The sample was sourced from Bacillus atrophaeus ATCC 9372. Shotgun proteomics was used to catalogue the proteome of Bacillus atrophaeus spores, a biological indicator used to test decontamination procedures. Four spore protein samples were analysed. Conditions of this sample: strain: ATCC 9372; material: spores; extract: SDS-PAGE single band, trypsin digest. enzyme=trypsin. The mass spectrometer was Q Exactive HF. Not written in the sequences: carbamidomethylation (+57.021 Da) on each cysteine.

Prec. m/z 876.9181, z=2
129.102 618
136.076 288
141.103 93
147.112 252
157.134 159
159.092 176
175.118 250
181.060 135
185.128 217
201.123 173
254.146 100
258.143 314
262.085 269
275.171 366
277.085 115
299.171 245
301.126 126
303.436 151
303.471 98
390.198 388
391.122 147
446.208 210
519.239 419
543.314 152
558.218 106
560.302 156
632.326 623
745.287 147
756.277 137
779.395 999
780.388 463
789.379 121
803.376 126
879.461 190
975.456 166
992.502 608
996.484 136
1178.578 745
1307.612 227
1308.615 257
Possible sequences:
1. LANM[+15.9949]EWNVFLEDQK | near certain, 99%
Modifications: oxidation on M4
Matched intensity: 70%
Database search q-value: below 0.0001
Protein match: Dipeptide ABC transporter (Dipeptide-binding lipoprotein) (BATR1942_04165, A0ABM5LVM4)
Location: 419-432
Measured neutral mass: 1751.822 Da
Order not fixed by the main ion series: L1-A2, N7-V8
Ion assignments:
m/z 779.395: y6
m/z 1178.578: y9
m/z 632.326: y5
m/z 129.102: y1-H2O
m/z 992.502: y8
m/z 519.239: y4
m/z 390.198: y3
m/z 275.171: y2
m/z 258.143: y2-NH3
m/z 262.085: int. NM[+15.9949]
m/z 1308.615: y10 isotope
m/z 147.112: y1
m/z 299.171: b3
m/z 1307.612: y10
m/z 185.128: b2
m/z 446.208: b4
m/z 159.092: imm. W
m/z 157.134: a2
m/z 301.126: int. WN
m/z 277.085: int. M[+15.9949]E
m/z 558.218: b5-NH3